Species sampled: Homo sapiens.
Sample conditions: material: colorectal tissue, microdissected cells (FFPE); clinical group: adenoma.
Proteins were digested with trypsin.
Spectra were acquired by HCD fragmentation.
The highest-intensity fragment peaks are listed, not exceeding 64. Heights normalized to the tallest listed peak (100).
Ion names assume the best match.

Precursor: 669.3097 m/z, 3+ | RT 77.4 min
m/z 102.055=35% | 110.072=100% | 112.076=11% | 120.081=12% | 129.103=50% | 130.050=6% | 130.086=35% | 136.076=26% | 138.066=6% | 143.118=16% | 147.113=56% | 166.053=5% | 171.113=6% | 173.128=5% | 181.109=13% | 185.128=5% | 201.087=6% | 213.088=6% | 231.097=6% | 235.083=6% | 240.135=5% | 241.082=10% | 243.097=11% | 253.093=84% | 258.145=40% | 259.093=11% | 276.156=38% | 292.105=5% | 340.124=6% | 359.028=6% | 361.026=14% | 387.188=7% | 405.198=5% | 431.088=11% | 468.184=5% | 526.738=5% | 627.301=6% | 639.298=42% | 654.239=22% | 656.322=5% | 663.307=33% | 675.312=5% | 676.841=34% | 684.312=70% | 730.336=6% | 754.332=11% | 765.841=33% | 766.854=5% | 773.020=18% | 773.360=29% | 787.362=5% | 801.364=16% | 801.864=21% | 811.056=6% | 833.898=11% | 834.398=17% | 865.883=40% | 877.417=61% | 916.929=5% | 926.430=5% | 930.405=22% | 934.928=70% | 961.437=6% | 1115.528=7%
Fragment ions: y1 = 147.113, y2 = 276.156, y3 = 405.198, y5 = 639.298, y6 = 754.332, y11++ = 676.841, y15++ = 833.898, y16++ = 877.417, y17++ = 934.928, b2 = 253.093, b3 = 340.124, b5 = 468.184, b10++ = 526.738, b13++ = 684.312, b14++ = 765.841, b15++ = 801.364, b16++ = 865.883, b17++ = 930.405, y1-H2O = 129.103, y1-NH3 = 130.086, y2-H2O = 258.145, y3-H2O = 387.188, b2-H2O = 235.083, b13-H2O++ = 675.312, prec-H2O+++ = 663.307, internal AE = 201.087, internal EE-CO = 231.097, internal EE-H2O = 241.082, internal EE = 259.093, immonium E = 102.055, immonium H = 110.072, immonium Y = 136.076, b15++ M+1 = 801.864, y15++ M+1 = 834.398
Candidate: HDSGAADLERVTDYAEEK
Estimated probability: 0.99
Theoretical neutral mass: 2004.9025 Da
Precursor error: +2.4 ppm
Explained intensity: 79%
Bonds covered: 12 of 17
Source protein: Huntingtin-interacting protein K (HYPK, Q9NX55)
Location: 28-45
Measured neutral mass: 2004.907 Da
Order not shown by the fragments: G4-A5, A6-D7, L8-R10, V11-T12